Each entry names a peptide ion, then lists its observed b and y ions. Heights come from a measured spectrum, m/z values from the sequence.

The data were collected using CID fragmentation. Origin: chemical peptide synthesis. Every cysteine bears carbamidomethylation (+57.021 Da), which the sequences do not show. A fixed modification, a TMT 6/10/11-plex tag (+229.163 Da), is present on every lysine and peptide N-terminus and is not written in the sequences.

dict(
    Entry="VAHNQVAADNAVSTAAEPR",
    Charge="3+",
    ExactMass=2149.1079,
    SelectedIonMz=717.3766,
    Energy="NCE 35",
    mzs=[269.171,272.172,326.192,329.239,390.222,400.276,401.214,439.756,472.251,475.274,510.793,537.335,543.289,568.307,625.328,644.336,651.378,660.847,686.347,731.368,750.376,753.897,779.436,804.421,830.437,839.939,875.927,878.505,901.474,939.979,949.542,988.505,1015.517,1020.579,1130.544,1135.606,1201.581,1272.618,1371.686],
    intensities=[2.0,20.0,11.0,2.0,47.0,6.0,8.0,44.0,11.0,43.0,15.0,12.0,12.0,23.0,30.0,18.0,11.0,100.0,4.0,60.0,1.0,16.0,5.0,3.0,58.0,6.0,30.0,10.0,13.0,79.0,5.0,2.0,13.0,3.0,14.0,3.0,12.0,17.0,3.0],
    ion=["b3^2","y2","b4^2","b1","b5^2","b2","y3","b6^2","y4","b7^2","b8^2","b3","y5","b9^2","b10^2","y6","b4","b11^2","y14^2","y7","y15^2","b13^2","b5","b14^2","y8","b15^2","y17^2","b6","y9","b17^2","b7","b18^2","y10","b8","y11","b9","y12","y13","y14"]
)

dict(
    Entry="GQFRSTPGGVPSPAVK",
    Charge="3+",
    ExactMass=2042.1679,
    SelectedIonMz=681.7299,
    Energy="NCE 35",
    mzs=[238.176,287.192,322.221,359.714,365.737,376.276,403.230,414.263,415.250,453.753,463.797,475.344,530.790,546.381,559.301,562.319,569.345,608.835,643.434,657.362,663.385,700.878,718.420,730.466,741.435,749.404,784.923,805.452,814.970,827.519,834.457,878.999,906.500,926.587,983.609,1040.630,1060.574,1117.595,1137.683,1216.664,1238.731,1400.748],
    intensities=[1.1,2.3,51.7,5.7,3.4,51.7,2.3,16.1,4.6,4.6,1.1,52.9,5.7,34.5,70.1,3.4,3.4,56.3,93.1,23.0,34.5,49.4,3.4,24.1,4.6,3.4,29.9,1.1,5.7,100.0,23.0,4.6,6.9,3.4,2.3,1.1,2.3,11.5,5.7,55.2,1.1,5.7],
    ion=["y2^2","b1","y4^2","b4^2","y5^2","y1","b5^2","y6^2","b2","b6^2","y7^2","y2","b8^2","y3","b9^2","b3","y10^2","b10^2","y4","b11^2","y12^2","b12^2","b4","y5","y13^2","b13^2","b14^2","b5","y14^2","y6","b15^2","y15^2","b6","y7","y8","y9","b8","b9","y10","b10","y11","b12"]
)

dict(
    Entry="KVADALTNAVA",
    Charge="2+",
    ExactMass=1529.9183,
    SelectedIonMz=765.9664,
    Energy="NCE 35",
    mzs=[528.845,579.368,587.428,636.390,671.908,686.497,721.443,872.561,943.598,1056.682,1157.729],
    intensities=[5.0,5.0,1.0,24.0,100.0,1.0,58.0,5.0,1.0,2.0,2.0],
    ion=["b6^2","b7^2","b1","b8^2","b9^2","b2","b10^2","b4","b5","b6","b7"]
)

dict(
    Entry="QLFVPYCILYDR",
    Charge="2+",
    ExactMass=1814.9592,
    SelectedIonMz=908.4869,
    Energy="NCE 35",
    mzs=[358.229,453.209,471.313,566.293,618.381,673.334,679.377,717.450,814.502,839.408,977.566,1002.471,1099.524,1137.596,1198.593,1250.681,1345.661,1363.765,1458.745,1526.828,1641.855],
    intensities=[22.0,1.0,22.0,3.0,52.0,1.0,2.0,62.0,1.0,3.0,4.0,3.0,100.0,5.0,30.0,5.0,32.0,6.0,28.0,2.0,20.0],
    ion=["b1","y3","b2","y4","b3","y10^2","y5","b4","b5","y6","b6","y7","y8","b7","y9","b8","y10","b9","y11","b10","b11"]
)